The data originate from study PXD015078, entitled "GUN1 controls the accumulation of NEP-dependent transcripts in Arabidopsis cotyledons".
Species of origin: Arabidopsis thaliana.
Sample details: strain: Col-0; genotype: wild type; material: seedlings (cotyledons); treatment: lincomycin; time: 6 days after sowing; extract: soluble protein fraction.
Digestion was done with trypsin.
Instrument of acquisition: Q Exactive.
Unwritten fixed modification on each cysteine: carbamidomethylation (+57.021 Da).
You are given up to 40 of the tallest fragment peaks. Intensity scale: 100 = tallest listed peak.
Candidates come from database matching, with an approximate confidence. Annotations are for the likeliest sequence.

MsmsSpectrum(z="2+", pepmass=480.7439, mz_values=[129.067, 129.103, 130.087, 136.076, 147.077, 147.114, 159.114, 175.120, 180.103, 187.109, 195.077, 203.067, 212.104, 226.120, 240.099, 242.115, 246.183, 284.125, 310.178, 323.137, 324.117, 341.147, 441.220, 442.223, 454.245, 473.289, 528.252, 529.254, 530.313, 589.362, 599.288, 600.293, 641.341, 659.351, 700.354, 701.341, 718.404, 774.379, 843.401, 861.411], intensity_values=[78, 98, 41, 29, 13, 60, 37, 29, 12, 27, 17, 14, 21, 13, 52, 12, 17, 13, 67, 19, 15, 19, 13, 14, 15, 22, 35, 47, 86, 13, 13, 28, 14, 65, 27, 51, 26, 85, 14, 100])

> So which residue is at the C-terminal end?
That is arginine (R).

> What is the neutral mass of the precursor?
With 1.00728 as the proton mass, (m/z − 1.00728) × 2 = 959.473 Da.

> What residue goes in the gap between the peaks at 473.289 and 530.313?
The spacing comes out at 57.024. That corresponds to glycine (G), residue mass 57.021.

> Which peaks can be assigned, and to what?
| m/z | ion |
|---|---|
| 175.120 | y1 |
| 473.289 | y5 |
| 530.313 | y6 |
| 659.351 | y7 |
| 774.379 | y8 |
| 861.411 | y9 |
| 187.109 | b2 |
| 641.341 | y7-H2O |
| 843.401 | y9-H2O |
| 284.125 | b3-H2O |
| 159.114 | a2 |

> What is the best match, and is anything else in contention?
1. VSDEGGGIAR, 99%

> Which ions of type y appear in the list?
y1, y5, y6, y7, y8 and y9.